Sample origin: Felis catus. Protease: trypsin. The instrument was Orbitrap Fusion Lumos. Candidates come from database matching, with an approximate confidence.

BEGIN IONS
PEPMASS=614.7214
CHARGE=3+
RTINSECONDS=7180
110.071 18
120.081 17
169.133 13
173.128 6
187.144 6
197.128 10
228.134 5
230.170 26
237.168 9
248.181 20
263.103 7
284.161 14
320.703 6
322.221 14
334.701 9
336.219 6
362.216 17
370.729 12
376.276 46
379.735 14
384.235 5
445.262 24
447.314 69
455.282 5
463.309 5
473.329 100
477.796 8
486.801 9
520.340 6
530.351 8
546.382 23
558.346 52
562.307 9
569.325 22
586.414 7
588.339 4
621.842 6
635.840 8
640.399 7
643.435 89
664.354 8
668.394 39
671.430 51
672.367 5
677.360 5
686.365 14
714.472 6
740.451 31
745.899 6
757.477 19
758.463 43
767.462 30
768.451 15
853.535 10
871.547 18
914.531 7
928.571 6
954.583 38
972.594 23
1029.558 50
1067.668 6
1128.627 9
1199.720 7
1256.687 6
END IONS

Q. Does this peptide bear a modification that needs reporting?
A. Yes (a TMT 6/10/11-plex tag on the N-terminus and a TMT 6/10/11-plex tag on K13).

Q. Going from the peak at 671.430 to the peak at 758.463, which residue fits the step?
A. Here the gap is 87.033, a match for serine (S) with its residue mass of 87.032.

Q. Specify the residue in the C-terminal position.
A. Lysine [K].

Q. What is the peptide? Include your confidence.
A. (tmt)-SQIISLTLNPVAK(tmt) (high, 99%)

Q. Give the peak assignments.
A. {"643.435": "y4", "447.314": "y2", "558.346": "b3", "671.430": "b4", "376.276": "y1", "758.463": "b5", "954.583": "b7-H2O", "740.451": "b5-H2O", "230.170": "cleaved tag", "445.262": "b2", "972.594": "b7", "546.382": "y3", "757.477": "y5", "871.547": "b6", "322.221": "y4++", "169.133": "internal PV-CO", "370.729": "y5-NH3++", "197.128": "internal PV", "853.535": "b6-H2O", "530.351": "a3", "477.796": "y7-NH3++", "1199.720": "b9", "1067.668": "b8-H2O", "228.134": "internal LN"}

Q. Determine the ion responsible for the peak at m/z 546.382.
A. For m/z 546.382, the assignment is y3: the last 3 residues (VAK), charge 1+.

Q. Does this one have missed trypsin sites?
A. None present.

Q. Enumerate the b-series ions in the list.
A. b2, b3, b4, b5, b6, b7 and b9.

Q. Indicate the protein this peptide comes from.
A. Polymeric immunoglobulin receptor (PIGR, A0ABI7W8F2), residues 523 to 535.